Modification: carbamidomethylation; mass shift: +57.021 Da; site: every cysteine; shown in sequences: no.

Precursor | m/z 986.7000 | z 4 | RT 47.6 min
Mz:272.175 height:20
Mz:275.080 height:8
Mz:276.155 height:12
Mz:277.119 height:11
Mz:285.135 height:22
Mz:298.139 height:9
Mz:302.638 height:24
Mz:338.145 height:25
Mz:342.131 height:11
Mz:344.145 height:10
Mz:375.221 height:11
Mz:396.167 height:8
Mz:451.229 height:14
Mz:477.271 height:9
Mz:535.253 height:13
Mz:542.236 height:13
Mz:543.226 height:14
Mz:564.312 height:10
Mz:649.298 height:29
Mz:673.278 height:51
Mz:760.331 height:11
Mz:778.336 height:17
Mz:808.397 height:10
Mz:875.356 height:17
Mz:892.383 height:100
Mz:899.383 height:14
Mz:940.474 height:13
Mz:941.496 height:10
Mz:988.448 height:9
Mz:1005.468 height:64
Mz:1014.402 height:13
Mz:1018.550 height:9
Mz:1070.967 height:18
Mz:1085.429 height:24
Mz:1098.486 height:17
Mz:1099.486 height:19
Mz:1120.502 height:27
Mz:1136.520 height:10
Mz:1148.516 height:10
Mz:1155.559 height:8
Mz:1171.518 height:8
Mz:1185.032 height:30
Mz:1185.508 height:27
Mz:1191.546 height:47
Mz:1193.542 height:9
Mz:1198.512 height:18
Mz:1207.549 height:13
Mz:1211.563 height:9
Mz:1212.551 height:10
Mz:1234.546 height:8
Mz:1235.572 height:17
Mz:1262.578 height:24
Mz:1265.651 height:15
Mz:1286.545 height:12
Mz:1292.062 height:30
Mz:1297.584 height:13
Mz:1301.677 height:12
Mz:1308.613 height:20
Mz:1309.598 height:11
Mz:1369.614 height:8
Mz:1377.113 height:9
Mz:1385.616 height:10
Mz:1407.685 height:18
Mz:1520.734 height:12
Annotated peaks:
- 276.155: y2 +EK
- 375.221: y3 +V
- 535.253: y4 +C
- 649.298: y5 +N
- 778.336: y6 +E
- 892.383: y7 +N
- 1005.468: y8 +L
- 1191.546: y9 +W
- 1262.578: y10 +A
- 285.135: b2 +HF
- 542.236: b4 +EQ
- 673.278: b5 +M
- 899.383: b7 +PE
- 1014.402: b8 +D
- 1085.429: b9 +A
- 543.226: b9^2+
- 1198.512: b10 +I
- 1297.584: b11 +V
- 1070.967: b18^2+
- 1120.502: b19^2+ +V
- 1185.032: b20^2+ +E
- 1234.546: b21^2+ +V
- 1292.062: b22^2+ +D
- 1377.113: b24^2+ +VA
- 760.331: y6-H2O
- 875.356: y7-NH3
- 988.448: y8-NH3
- 1235.572: y21-NH3^2+
- 396.167: b3-H2O
- 275.080: int CN
- 277.119: int FE
- 342.131: int PED
- 344.145: int DVE
First choice: HFEQMPEDAIVCNIGHFDVEVDVAWLNENCVEK
Confidence in the match: 99%
Mods: only the fixed ones
Formula: C172H255N45O56S3
Calculated monoisotopic mass: 3942.7651 Da
Mass error: +1.5 ppm
Intensity explained: 64%
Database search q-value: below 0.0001
Source protein: Adenosylhomocysteinase (EmuJ_000076900, A0A087VXV3)
Location: 284-316

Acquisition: The biological source of the sample is Echinococcus multilocularis. Sample details: material: metacestode vesicle tissue; method: nanoLC C18, Q Exactive, data-dependent label-free. The digestion used trypsin. Fragmentation | HCD.